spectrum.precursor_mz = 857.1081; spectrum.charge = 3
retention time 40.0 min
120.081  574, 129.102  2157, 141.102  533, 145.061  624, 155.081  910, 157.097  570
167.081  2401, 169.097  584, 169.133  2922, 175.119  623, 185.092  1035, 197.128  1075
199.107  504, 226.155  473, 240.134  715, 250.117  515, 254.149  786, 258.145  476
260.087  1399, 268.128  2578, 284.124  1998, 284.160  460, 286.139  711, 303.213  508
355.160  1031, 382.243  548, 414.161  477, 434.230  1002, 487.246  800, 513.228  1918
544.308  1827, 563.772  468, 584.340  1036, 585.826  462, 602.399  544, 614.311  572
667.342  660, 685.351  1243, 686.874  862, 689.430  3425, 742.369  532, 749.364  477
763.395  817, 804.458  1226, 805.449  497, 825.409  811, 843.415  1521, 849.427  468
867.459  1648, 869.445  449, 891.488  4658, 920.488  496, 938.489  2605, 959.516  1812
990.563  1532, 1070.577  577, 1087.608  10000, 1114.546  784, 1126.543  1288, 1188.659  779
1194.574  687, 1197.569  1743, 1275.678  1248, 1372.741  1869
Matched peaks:
| m/z | ion |
|---|---|
| 303.21 | y2 +RK |
| 602.40 | y5 +SLV |
| 689.43 | y6 +S |
| 804.46 | y7 +D |
| 891.49 | y8 +S |
| 990.56 | y9 +V |
| 1087.61 | y10 +P |
| 544.31 | y10^2+ |
| 1188.66 | y11 +T |
| 1275.68 | y12 +S |
| 1372.74 | y13 +P |
| 686.87 | y13^2+ |
| 145.06 | b2 +SG |
| 260.09 | b3 +D |
| 414.16 | b5 +PG |
| 513.23 | b6 +V |
| 742.37 | b8 +KT |
| 843.42 | b9 +T |
| 1126.54 | b12 +PAD |
| 563.77 | b12^2+ |
| 1197.57 | b13 +A |
| 129.10 | y1-H2O |
| 1070.58 | y10-NH3 |
| 585.83 | y11-H2O^2+ |
| 825.41 | b9-H2O |
| 141.10 | internal PA-CO |
| 155.08 | internal PG |
| 157.10 | internal GV |
| 167.08 | internal PS-H2O |
| 169.10 | internal PA |
| 169.13 | internal PV-CO |
| 185.09 | internal PS |
| 197.13 | internal PV |
| 199.11 | internal TP |
| 254.15 | internal PGV |
| 268.13 | internal PST-H2O |
| 284.12 | internal PAD |
| 284.16 | internal PVS |
| 286.14 | internal PST |
| 355.16 | internal PADA |
| 382.24 | internal PGVK |
| 584.34 | internal PGVKTT |
Proposed peptide: SGDPGVKTTPADAPSTPVSDSSLVRK
Confidence: 0.99
Modified residues: none | Bond coverage: 17 of 25 | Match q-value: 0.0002 | Source protein: NADH dehydrogenase [ubiquinone] iron-sulfur protein 4, mitochondrial (ALT_4337, A0AAN5YRP0) | Residues: 32-57

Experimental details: The sample: material: conidial surface peptides (trypsin shaving); medium: potato dextrose agar. Digest: trypsin. The instrument used was Q Exactive HF.